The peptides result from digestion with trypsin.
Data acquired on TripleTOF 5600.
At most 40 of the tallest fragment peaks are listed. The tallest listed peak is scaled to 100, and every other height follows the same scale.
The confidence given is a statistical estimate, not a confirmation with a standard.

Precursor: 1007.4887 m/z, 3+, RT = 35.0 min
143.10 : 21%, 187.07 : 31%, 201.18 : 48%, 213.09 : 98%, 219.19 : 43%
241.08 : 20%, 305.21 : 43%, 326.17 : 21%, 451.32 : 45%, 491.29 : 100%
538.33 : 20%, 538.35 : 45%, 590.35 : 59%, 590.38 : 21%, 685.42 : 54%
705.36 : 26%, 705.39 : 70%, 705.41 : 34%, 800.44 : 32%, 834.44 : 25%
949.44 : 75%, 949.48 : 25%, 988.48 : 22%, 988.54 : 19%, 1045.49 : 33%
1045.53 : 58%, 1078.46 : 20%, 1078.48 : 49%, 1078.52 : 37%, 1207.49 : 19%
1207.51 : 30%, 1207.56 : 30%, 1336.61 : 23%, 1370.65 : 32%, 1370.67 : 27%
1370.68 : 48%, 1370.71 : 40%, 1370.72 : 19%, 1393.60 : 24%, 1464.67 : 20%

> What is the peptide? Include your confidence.
#1 (+304.21)-WVDEDEEEGAGEPDLGGMDFSK(+304.21) | 0.99

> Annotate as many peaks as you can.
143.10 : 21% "unassigned", 187.07 : 31% "internal EG", 201.18 : 48% "unassigned", 213.09 : 98% "internal PD", 219.19 : 43% "unassigned"
241.08 : 20% "unassigned", 305.21 : 43% "unassigned", 326.17 : 21% "internal PDL", 451.32 : 45% "y1", 491.29 : 100% "b1"
538.33 : 20% "unassigned", 538.35 : 45% "y2", 590.35 : 59% "b2", 590.38 : 21% "unassigned", 685.42 : 54% "y3"
705.36 : 26% "unassigned", 705.39 : 70% "b3", 705.41 : 34% "unassigned", 800.44 : 32% "y4", 834.44 : 25% "b4"
949.44 : 75% "b5", 949.48 : 25% "unassigned", 988.48 : 22% "unassigned", 988.54 : 19% "unassigned", 1045.49 : 33% "unassigned"
1045.53 : 58% "y7", 1078.46 : 20% "unassigned", 1078.48 : 49% "b6", 1078.52 : 37% "unassigned", 1207.49 : 19% "unassigned"
1207.51 : 30% "y20-NH3(2+)", 1207.56 : 30% "b7", 1336.61 : 23% "unassigned", 1370.65 : 32% "unassigned", 1370.67 : 27% "unassigned"
1370.68 : 48% "y10", 1370.71 : 40% "unassigned", 1370.72 : 19% "unassigned", 1393.60 : 24% "b9", 1464.67 : 20% "b10"